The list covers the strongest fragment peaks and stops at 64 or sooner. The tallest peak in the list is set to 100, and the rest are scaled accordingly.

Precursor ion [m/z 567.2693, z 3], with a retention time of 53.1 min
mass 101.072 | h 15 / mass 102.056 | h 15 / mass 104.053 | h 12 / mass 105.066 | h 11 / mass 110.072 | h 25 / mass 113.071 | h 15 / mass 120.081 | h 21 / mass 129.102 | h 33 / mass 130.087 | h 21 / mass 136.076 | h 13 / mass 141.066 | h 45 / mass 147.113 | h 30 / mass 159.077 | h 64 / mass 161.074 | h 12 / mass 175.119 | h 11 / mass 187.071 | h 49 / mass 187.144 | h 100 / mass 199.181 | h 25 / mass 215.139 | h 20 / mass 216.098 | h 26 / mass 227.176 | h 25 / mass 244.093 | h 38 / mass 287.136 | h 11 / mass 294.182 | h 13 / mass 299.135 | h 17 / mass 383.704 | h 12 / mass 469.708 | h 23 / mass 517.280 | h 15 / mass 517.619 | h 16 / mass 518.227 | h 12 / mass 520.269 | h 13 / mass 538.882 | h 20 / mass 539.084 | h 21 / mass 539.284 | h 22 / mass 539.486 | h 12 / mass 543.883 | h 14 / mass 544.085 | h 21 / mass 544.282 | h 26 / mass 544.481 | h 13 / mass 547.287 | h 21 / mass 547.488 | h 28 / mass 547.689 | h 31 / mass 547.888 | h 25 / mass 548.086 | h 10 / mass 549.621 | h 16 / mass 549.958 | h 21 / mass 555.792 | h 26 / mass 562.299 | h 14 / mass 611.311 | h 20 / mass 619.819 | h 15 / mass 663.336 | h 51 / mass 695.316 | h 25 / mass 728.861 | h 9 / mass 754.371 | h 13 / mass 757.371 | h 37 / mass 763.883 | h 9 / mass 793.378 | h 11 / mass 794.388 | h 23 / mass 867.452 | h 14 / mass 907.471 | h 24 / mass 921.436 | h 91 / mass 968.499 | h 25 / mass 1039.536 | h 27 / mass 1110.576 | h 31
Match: GEGMSQAATICRSNFK
Certainty: confident
Other possibilities: none close
Modifications: none
Molecular formula: C69H114N22O24S2
Calculated monoisotopic mass: 1698.7818 Da
Intensity explained: 41%
Species: Mus musculus
Observed mass: 1698.786 Da
Order not fixed by the main ion series: G1-E2, C11-N14
Fragment matches: 101.072 = Q immonium | 102.056 = E immonium | 104.053 = M immonium | 120.081 = F immonium | 129.102 = y1-H2O+ | 130.087 = y1-NH3+ | 147.113 = y1+ | 159.077 = a2+ | 187.071 = b2+ | 216.098 = a3+ | 244.093 = b3+ | 287.136 = int(SQA) | 294.182 = y2+ | 520.269 = y9++ | 555.792 = y10++ | 611.311 = y11-NH3++ | 619.819 = y11++ | 663.336 = y12++ | 728.861 = y13++ | 754.371 = y6+ | 757.371 = y14++ | 867.452 = y7+ | 968.499 = y8+ | 1039.536 = y9+ | 1110.576 = y10+

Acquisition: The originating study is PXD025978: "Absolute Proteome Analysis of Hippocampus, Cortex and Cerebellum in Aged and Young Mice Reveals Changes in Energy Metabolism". Organism of origin: Mus musculus. Sample details: strain: C57BL/10J; extract: SDS lysate, MED FASP LysC and trypsin digest. Digestion was done with trypsin. Setup: Q Exactive HF, HCD.